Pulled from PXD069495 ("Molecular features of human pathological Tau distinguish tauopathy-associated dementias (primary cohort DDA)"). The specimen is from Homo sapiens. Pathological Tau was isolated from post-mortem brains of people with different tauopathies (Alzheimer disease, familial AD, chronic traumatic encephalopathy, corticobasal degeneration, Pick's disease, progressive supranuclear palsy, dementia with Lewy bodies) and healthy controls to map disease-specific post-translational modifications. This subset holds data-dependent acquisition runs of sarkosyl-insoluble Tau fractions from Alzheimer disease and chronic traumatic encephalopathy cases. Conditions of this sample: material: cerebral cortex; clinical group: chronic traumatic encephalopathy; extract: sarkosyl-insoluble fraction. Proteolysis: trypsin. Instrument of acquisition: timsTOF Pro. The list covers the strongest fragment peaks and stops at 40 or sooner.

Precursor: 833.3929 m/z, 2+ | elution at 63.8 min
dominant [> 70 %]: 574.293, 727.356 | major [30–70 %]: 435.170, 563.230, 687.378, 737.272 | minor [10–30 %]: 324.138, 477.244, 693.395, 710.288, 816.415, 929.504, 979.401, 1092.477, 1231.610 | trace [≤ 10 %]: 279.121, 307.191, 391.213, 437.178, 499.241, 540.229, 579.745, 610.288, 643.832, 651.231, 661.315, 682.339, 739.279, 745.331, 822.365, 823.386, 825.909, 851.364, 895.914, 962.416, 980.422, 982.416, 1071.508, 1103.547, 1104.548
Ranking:
1. [Formyl]-MFQQC[Propionamide]LELPSQSR [fairly high]
Mods: formylation on the N-terminus and propionamide on C5
Monoisotopic mass: 1664.7651 Da
Precursor mass error: +3.7 ppm
Share of listed intensity explained: 59%
Backbone bonds with an ion: 7 of 12
From protein: Nck-associated protein 1 (NCKAP1, Q9Y2A7)
Position in protein: 552-564
Species: Homo sapiens
Observed mass: 1664.771 Da
Order taken from the database: M1-Q3, S10-R13
Fragment matches: 574.293 (y5); 687.378 (y6); 737.272 (b5); 435.170 (b3); 563.230 (b4); 1231.610 (y10); 816.415 (y7); 1092.477 (b8); 979.401 (b7); 929.504 (y8); 477.244 (y4); 1104.548 (y9 isotope); 1103.547 (y9)